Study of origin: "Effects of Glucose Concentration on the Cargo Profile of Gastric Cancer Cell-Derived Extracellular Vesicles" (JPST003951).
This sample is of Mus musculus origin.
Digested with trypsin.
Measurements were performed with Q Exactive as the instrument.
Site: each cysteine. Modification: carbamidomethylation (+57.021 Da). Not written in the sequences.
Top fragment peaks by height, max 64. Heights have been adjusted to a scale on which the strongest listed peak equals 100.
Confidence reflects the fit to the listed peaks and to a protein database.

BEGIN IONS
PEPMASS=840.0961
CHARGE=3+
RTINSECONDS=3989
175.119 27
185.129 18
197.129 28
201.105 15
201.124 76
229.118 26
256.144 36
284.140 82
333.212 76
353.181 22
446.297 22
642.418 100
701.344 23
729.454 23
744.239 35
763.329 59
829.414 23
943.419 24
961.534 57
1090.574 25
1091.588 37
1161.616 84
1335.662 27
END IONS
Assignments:
y3 +SVK	333.212
y4 +I	446.297
y6 +PV	642.418
y7 +S	729.454
y9 +MT	961.534
y10 +E	1090.574
y11 +A	1161.616
b2 +LS	201.124
b7	763.329
b9-H2O	943.419
internal LA	185.129
internal PV	197.129
internal PW-CO	256.144
internal PW	284.140
Sequence: LSDSQTMPTPWLAEMTSPVISVK
Chance of being right: 90%
Chemical formula: C111H180N26O36S2; Monoisotopic mass: 2517.2495 Da; Intensity explained: 75%; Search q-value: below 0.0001; Source protein: Coxsackievirus and adenovirus receptor homolog (Cxadr, P97792); Measured neutral mass: 2517.266 Da